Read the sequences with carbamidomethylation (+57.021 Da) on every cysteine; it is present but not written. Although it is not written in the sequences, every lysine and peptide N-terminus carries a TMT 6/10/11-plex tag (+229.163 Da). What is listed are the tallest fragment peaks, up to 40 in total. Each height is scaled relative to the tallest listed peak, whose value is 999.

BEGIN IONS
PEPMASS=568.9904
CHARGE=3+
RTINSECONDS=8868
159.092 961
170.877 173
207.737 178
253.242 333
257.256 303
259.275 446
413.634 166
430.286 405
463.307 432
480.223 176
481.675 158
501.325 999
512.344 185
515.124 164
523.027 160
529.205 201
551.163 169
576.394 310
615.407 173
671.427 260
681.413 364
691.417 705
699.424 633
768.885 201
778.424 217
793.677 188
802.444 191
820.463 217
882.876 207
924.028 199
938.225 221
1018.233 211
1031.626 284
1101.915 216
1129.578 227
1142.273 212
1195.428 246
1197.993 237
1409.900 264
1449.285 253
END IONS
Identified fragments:
463.307 y2
576.394 y3
691.417 y4
820.463 y5
430.286 b2
501.325 b3
699.424 b5
1129.578 b8
802.444 y5-H2O
681.413 b5-H2O
671.427 a5
159.092 immonium W
Rank 1: SLAPTWEDLSK (prob. 0.99)
Mods: only the fixed ones
Share of listed intensity explained: 48%
Bond coverage: 7 of 10
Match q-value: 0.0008
Source protein: Thioredoxin domain-containing protein 5 (MGAL_10B041593, A0A8B6BT38)
Residues: 436-446
Protein's organism: Mytilus galloprovincialis
Measured neutral mass: 1703.949 Da
Order taken from the database: S1-L2, P4-T5, S10-K11

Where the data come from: The sample analysed here came from Mytilus galloprovincialis. Recorded for this sample: run type: fraction series; material: gills; mixed conditions: control, solvent control (acetone) and TDCPP 10 µg/L at 7 and 28 days; extract: high pH reversed-phase peptide fraction; fraction: fraction 5. The peptides result from digestion with trypsin. The measurements were made on LTQ Orbitrap Elite.